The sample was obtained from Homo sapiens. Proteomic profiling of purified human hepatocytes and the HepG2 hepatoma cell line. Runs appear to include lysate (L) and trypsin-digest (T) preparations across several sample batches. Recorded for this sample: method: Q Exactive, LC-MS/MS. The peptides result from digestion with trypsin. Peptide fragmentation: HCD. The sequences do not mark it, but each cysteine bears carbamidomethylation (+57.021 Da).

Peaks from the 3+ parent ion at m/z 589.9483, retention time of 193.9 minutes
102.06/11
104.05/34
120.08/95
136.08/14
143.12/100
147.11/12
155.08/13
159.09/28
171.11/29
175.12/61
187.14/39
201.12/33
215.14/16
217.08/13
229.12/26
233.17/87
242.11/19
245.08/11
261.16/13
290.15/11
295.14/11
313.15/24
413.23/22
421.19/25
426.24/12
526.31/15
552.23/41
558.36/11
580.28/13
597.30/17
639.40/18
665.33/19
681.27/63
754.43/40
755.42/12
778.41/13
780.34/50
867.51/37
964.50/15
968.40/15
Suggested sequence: FIPGSALNGMVEMMDR
Probability correct: 99%
PTMs: none; Molecular formula: C75H122N20O23S3; Calculated mass: 1766.8154 Da; Explained intensity: 56%; Bonds covered: 8 of 15; Protein: Isoleucine--tRNA ligase, mitochondrial (IARS2, Q9NSE4); Organism: Homo sapiens; Neutral mass: 1766.823 Da; Order not fixed by the main ion series: F1-I2, P3-N8, G9-M10
Identified fragments:
102.06/11 [immonium E]
104.05/34 [immonium M]
120.08/95 [immonium F]
136.08/14 [?]
143.12/100 [?]
147.11/12 [?]
155.08/13 [int. PG]
159.09/28 [?]
171.11/29 [?]
175.12/61 [y1]
187.14/39 [?]
201.12/33 [int. VE-CO]
215.14/16 [?]
217.08/13 [?]
229.12/26 [int. VE]
233.17/87 [a2]
242.11/19 [int. PGS]
245.08/11 [?]
261.16/13 [b2]
290.15/11 [y2]
295.14/11 [?]
313.15/24 [int. PGSA]
413.23/22 [?]
421.19/25 [y3]
426.24/12 [int. PGSAL]
526.31/15 [?]
552.23/41 [y4]
558.36/11 [?]
580.28/13 [?]
597.30/17 [?]
639.40/18 [?]
665.33/19 [?]
681.27/63 [y5]
754.43/40 [?]
755.42/12 [?]
778.41/13 [?]
780.34/50 [y6]
867.51/37 [?]
964.50/15 [?]
968.40/15 [y8]